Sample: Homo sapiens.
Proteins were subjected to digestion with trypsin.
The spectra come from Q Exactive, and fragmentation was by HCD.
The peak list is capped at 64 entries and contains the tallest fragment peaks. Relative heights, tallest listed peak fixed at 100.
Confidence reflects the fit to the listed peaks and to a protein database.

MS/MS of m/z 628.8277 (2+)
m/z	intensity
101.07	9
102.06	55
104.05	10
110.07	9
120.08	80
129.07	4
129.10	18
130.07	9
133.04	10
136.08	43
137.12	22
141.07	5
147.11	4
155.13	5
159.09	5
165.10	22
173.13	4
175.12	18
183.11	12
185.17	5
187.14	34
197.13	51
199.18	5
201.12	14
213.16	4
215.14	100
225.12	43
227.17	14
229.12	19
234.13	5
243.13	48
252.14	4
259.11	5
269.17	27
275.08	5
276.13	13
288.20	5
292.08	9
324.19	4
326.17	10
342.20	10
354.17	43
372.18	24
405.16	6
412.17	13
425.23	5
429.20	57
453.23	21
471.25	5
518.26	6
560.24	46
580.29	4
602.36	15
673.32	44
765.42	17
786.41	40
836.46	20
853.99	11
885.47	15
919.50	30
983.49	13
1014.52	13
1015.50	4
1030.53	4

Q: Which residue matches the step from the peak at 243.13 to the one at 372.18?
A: With a residue mass of 129.04, glutamate (E) matches the gap of 129.05.

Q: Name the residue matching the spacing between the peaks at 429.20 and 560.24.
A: Measured gap 131.04 versus residue mass 131.04: a match to methionine (M).

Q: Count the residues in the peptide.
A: Its length is 10 residues.

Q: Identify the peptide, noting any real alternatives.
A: ELEVLLMC(cam)NK(+8), probability 0.99

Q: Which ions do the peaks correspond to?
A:
a1: 102.06
imm M: 104.05
imm C(cam): 133.04
y1-H2O: 137.12
y1: 155.13
internal VL-CO: 185.17
internal LL-CO: 199.18
internal EV-CO: 201.12
internal VL: 213.16
a2: 215.14
b2-H2O: 225.12
internal LL: 227.17
internal EV: 229.12
b2: 243.13
y2-NH3: 252.14
y2: 269.17
internal C(cam)N: 275.08
internal MC(cam): 292.08
internal LEV-H2O: 324.19
internal LEV: 342.20
b3-H2O: 354.17
b3: 372.18
internal LMC(cam): 405.16
y3-NH3: 412.17
y3: 429.20
b4-H2O: 453.23
b4: 471.25
y4: 560.24
y5: 673.32
y6: 786.41
y7: 885.47
y8: 1014.52

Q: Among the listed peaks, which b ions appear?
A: b2, b3 and b4.

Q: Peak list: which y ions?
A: y1, y2, y3, y4, y5, y6, y7 and y8.

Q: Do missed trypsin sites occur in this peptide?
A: None present.